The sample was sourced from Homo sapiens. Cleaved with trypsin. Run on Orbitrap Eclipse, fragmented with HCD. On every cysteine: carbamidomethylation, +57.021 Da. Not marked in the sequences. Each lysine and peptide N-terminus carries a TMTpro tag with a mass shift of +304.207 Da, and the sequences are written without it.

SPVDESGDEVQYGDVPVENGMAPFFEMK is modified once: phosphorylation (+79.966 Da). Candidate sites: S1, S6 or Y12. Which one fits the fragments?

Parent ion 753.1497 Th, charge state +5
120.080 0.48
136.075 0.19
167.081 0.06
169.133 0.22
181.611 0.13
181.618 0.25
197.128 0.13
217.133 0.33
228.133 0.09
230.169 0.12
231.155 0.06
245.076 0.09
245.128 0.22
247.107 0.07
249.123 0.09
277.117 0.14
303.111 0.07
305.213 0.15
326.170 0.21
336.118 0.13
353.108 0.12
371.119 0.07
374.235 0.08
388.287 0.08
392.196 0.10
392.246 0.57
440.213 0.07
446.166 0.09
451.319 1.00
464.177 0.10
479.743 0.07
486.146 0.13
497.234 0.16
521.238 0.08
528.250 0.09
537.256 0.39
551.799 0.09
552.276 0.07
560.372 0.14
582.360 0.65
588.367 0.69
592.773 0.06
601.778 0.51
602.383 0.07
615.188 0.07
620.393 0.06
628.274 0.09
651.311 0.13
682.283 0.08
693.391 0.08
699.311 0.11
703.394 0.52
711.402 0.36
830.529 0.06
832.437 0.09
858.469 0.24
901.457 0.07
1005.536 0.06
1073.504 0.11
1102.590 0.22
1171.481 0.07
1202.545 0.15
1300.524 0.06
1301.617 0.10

site: S6 | peptide: SPVDES(ph)GDEVQYGDVPVENGMAPFFEMK. Agreement with b1+ at 392.246, b3+ at 588.367 and b4+ at 703.394 is found for S6 but not for S1. b8+ at 1171.481 and b9+ at 1300.524: consistent with S6, not with Y12.

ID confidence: secure, 99%
Matched peaks: immonium F 120.080 | immonium Y 136.075 | internal-PV-CO 169.133 | internal-PV 197.128 | internal-PF-CO 217.133 | internal-VQ 228.133 | internal-DE 245.076 | internal-PF 245.128 | internal-FE-CO 249.123 | internal-FE 277.117 | internal-NGM 303.111 | cleaved tag 305.213 | internal-PVE 326.170 | internal-YGD 336.118 | internal-PFF 392.196 | b1+ 392.246 | internal-PVEN 440.213 | y1+ 451.319 | internal-QYGD 464.177 | internal-PVENG 497.234 | internal-PFFE 521.238 | y6++ 551.799 | a3+ 560.372 | y2+ 582.360 | b3+ 588.367 | internal-PVENGM 628.274 | y3-H2O+ 693.391 | b4+ 703.394 | y3+ 711.402 | b5+ 832.437 | y4+ 858.469 | b6-H3PO4+ 901.457 | y5+ 1005.536 | b8-H3PO4+ 1073.504 | y6+ 1102.590 | b8+ 1171.481 | b9-H3PO4+ 1202.545 | b9+ 1300.524 | b10-H3PO4+ 1301.617